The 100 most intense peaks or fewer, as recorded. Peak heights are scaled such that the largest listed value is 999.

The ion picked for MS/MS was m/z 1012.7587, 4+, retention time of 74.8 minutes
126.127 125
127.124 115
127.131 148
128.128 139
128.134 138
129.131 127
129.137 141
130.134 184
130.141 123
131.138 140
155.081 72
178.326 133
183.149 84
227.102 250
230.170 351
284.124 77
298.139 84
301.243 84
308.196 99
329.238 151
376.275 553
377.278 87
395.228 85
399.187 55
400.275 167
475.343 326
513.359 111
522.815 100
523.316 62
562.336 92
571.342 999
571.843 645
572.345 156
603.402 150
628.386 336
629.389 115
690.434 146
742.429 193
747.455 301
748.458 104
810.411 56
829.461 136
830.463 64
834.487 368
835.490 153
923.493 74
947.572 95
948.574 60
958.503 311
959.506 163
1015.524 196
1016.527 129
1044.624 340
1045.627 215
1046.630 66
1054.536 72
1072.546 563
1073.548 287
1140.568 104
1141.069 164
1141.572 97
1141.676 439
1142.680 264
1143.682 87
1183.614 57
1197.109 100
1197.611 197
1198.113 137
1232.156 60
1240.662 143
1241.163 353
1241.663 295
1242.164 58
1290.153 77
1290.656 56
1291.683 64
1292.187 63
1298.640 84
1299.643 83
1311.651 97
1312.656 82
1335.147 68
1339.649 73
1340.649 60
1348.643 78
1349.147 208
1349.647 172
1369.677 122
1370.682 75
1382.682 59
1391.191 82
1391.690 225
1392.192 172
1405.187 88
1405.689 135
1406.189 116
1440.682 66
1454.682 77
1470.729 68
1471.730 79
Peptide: (tmt)-VALDNSEGGPEATPSGETRLS(ph)LPGC(mmts)LPPLSGSQVK(tmt)
Chance of being right: 80%
Alternatives: (tmt)-VALDNSEGGPEATPSGET(ph)RLSLPGC(mmts)LPPLSGSQVK(tmt) 10%; (tmt)-VALDNSEGGPEATPS(ph)GETRLSLPGC(mmts)LPPLSGSQVK(tmt) 10%
Too few site-determining ions to place the modification firmly.
Source protein: R3H domain-containing protein 4 (R3hdm4, Q4VBF2)
Position in protein: 2-36
Organism: Mus musculus
Annotated peaks (top candidate): reporter at 126.13, reporter at 127.12, reporter at 127.13, reporter at 128.13, reporter at 128.13, reporter at 129.13, reporter at 129.14, reporter at 130.13, reporter at 130.14, reporter at 131.14, internal-GP at 155.08, internal-PE at 227.10, cleaved tag at 230.17, internal-GPE at 284.12, internal-PEA at 298.14, a1 at 301.24, internal-LPP at 308.20, b1 at 329.24, y1 at 376.28, y1 M+1 at 377.28, internal-PPLS at 395.23, internal-PEAT at 399.19, b2 at 400.28, y2 at 475.34, b3 at 513.36, y8^2+ at 522.82, y8^2+ M+1 at 523.32, y9-H2O^2+ at 562.34, y9^2+ at 571.34, y9^2+ M+1 at 571.84, y9^2+ M+2 at 572.35, y3 at 603.40, b4 at 628.39, b4 M+1 at 629.39, y4 at 690.43, b5 at 742.43, y5 at 747.46, y5 M+1 at 748.46, b6 at 829.46, b6 M+1 at 830.46, y6 at 834.49, y6 M+1 at 835.49, y7 at 947.57, y7 M+1 at 948.57, b7 at 958.50, b7 M+1 at 959.51, b8 at 1015.52, b8 M+1 at 1016.53, y8 at 1044.62, y8 M+1 at 1045.63, y8 M+2 at 1046.63, b9-H2O at 1054.54, b9 at 1072.55, b9 M+1 at 1073.55, b21-H3PO4^2+ at 1140.57, b21-H3PO4^2+ M+1 at 1141.07, b21-H3PO4^2+ M+2 at 1141.57, y9 at 1141.68, y9 M+1 at 1142.68, y9 M+2 at 1143.68, b22-H3PO4^2+ at 1197.11, y20^2+ at 1197.61, y20^2+ M+1 at 1198.11, y22-H3PO4^2+ at 1240.66, y22-H3PO4^2+ M+1 at 1241.16, y22-H3PO4^2+ M+2 at 1241.66, y22-H3PO4^2+ M+3 at 1242.16, b11 at 1298.64, b11 M+1 at 1299.64, b25-H3PO4^2+ at 1348.64, b25-H3PO4^2+ M+1 at 1349.15, b25-H3PO4^2+ M+2 at 1349.65, b12 at 1369.68, b12 M+1 at 1370.68, b26-H3PO4^2+ at 1405.19, b26-H3PO4^2+ M+1 at 1405.69, b26-H3PO4^2+ M+2 at 1406.19, b13 at 1470.73, b13 M+1 at 1471.73

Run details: Sample: Mus musculus. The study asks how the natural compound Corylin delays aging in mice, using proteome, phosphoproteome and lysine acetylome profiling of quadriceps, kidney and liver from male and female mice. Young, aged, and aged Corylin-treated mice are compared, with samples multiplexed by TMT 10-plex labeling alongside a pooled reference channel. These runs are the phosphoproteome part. The sample: strain: C57BL/6J; material: quadriceps muscle; extract: TiO2 phosphopeptide enrichment (acetyl-lysine flow-through); sex: female; mixed groups: young, aged, aged + Corylin, pooled reference. Digestion: trypsin. MS/MS acquired on Orbitrap Fusion Lumos.